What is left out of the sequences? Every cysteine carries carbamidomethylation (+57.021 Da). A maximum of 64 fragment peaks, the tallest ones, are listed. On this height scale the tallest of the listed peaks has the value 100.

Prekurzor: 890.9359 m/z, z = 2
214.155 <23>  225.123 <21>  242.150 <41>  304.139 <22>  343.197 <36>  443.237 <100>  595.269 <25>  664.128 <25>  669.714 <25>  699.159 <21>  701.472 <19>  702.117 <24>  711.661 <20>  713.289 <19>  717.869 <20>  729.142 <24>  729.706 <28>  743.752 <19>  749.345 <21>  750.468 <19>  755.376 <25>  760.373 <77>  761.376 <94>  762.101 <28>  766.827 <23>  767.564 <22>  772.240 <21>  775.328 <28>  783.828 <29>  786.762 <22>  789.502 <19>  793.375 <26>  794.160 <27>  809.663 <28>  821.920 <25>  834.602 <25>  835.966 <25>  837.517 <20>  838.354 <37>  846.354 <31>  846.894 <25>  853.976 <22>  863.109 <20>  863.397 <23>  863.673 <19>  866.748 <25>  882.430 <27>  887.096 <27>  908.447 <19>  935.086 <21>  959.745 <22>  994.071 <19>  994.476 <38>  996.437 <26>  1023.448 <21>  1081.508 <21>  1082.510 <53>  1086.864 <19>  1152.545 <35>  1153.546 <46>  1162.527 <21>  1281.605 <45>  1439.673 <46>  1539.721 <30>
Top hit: IQTSAQASSFPGYPNGR
Confidence in the match: strong, 90%
PTMs: none; Share of listed intensity explained: 27%; Bond coverage: 7 of 16; Protein match: KH domain protein (TGME49_280370, S8GMW2); Protein's organism: Toxoplasma gondii
Ions assigned:
214.155 <23>[a2]  225.123 <21>[b2-NH3]  242.150 <41>[b2]  304.139 <22>[none]  343.197 <36>[b3]  443.237 <100>[y4]  595.269 <25>[none]  664.128 <25>[none]  669.714 <25>[none]  699.159 <21>[none]  701.472 <19>[none]  702.117 <24>[none]  711.661 <20>[none]  713.289 <19>[none]  717.869 <20>[none]  729.142 <24>[none]  729.706 <28>[none]  743.752 <19>[none]  749.345 <21>[none]  750.468 <19>[none]  755.376 <25>[none]  760.373 <77>[y7]  761.376 <94>[none]  762.101 <28>[none]  766.827 <23>[none]  767.564 <22>[none]  772.240 <21>[none]  775.328 <28>[none]  783.828 <29>[none]  786.762 <22>[none]  789.502 <19>[none]  793.375 <26>[none]  794.160 <27>[none]  809.663 <28>[none]  821.920 <25>[none]  834.602 <25>[none]  835.966 <25>[none]  837.517 <20>[none]  838.354 <37>[none]  846.354 <31>[none]  846.894 <25>[none]  853.976 <22>[none]  863.109 <20>[none]  863.397 <23>[none]  863.673 <19>[none]  866.748 <25>[none]  882.430 <27>[precursor-NH3++]  887.096 <27>[none]  908.447 <19>[none]  935.086 <21>[none]  959.745 <22>[none]  994.071 <19>[none]  994.476 <38>[y9]  996.437 <26>[none]  1023.448 <21>[none]  1081.508 <21>[y10]  1082.510 <53>[none]  1086.864 <19>[none]  1152.545 <35>[y11]  1153.546 <46>[y11 isotope]  1162.527 <21>[none]  1281.605 <45>[none]  1439.673 <46>[none]  1539.721 <30>[y15]

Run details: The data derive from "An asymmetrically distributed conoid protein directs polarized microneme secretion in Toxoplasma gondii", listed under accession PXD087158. Sample: Toxoplasma gondii ME49. Proximity-labelling proteomics in Toxoplasma gondii to map protein neighbourhoods of the inner conoid. CF5-TurboID samples were compared with cytosolic TurboID controls, and N- and C-terminal ICAT TurboID fusions were compared with matching controls, with two to three biological replicates each. Recorded for this sample: extract: streptavidin enrichment of biotinylated proteins, in-gel tryptic digest. The digesting enzyme was trypsin.